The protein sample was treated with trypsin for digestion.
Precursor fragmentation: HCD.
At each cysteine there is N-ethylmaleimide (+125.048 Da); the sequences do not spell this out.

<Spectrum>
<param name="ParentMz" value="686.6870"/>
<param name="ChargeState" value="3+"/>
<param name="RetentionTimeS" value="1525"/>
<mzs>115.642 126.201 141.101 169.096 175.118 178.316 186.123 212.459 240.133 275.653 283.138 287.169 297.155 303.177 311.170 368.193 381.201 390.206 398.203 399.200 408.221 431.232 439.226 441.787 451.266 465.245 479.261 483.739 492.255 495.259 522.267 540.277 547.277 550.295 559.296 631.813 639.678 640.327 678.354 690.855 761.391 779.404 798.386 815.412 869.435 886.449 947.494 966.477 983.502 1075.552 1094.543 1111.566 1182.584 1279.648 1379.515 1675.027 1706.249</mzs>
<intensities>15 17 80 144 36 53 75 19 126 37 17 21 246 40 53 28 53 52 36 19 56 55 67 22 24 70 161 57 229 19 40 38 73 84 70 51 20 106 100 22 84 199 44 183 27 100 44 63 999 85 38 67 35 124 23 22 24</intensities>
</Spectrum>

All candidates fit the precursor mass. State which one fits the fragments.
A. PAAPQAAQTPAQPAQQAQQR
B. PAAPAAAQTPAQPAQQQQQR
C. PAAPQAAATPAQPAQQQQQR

Pick B, PAAPAAAQTPAQPAQQQQQR. Per candidate, the matched b and y ions number 6 for A, 22 for B and 20 for C.

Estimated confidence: 0.99
Ions assigned:
a2	141.101
b2	169.096
y1	175.118
b3	240.133
int PAQ	297.155
y2	303.177
int AAPA	311.170
int AQPA	368.193
int AQTP	398.203
b5	408.221
y3	431.232
int PAAAQ	439.226
a6	451.266
int PAQPA	465.245
b6	479.261
y8-NH3²⁺	483.739
y8²⁺	492.255
int PAAAQT	540.277
b7	550.295
y4	559.296
y11-NH3²⁺	631.813
y11²⁺	640.327
b8	678.354
y12²⁺	690.855
b9-H2O	761.391
b9	779.404
y6-NH3	798.386
y6	815.412
y7-NH3	869.435
y7	886.449
b11	947.494
y8-NH3	966.477
y8	983.502
b12	1075.552
y9-NH3	1094.543
y9	1111.566
y10	1182.584
y11	1279.648